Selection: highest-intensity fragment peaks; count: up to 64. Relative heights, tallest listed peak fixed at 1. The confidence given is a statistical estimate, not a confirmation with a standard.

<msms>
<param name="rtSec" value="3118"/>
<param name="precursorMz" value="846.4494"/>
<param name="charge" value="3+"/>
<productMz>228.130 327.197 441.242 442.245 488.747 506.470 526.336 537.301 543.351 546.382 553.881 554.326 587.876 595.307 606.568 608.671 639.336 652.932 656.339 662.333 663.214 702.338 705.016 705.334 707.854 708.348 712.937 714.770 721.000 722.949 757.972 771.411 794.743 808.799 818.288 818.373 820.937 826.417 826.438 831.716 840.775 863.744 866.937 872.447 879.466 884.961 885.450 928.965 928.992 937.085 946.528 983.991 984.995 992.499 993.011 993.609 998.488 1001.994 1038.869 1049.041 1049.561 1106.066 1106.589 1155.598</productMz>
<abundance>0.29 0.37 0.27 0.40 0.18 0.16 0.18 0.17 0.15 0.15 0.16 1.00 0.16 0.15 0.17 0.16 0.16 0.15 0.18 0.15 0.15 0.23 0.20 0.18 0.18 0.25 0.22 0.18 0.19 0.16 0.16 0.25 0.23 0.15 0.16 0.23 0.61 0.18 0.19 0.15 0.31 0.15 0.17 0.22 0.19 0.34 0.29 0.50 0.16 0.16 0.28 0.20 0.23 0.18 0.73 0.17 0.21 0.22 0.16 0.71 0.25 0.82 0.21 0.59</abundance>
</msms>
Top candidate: [+57.0215]-GLVNLQSGAPKPEENPSLNIQFK (prob. 35%)
Neutral mass: 2536.326 Da
Ion assignments:
554.326	b5
1106.066	y20^2
993.011	b19-H2O^2
1049.041	y19^2
820.937	y14^2
1155.598	y21^2
327.197	b3
884.961	y16^2
840.775	precursor-NH3^3
228.130	b2
946.528	y8
441.242	b4
708.348	y12^2
1001.994	b19^2
983.991	y18-NH3^2
879.466	b9-H2O
826.438	b8
992.499	y18^2
537.301	b5-NH3
595.307	y10^2

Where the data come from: Species of origin: Homo sapiens. Experimental condition: strain: FreeStyle 293-F; material: cells; treatment: vehicle (DMSO); time: 10 min. Digested with trypsin.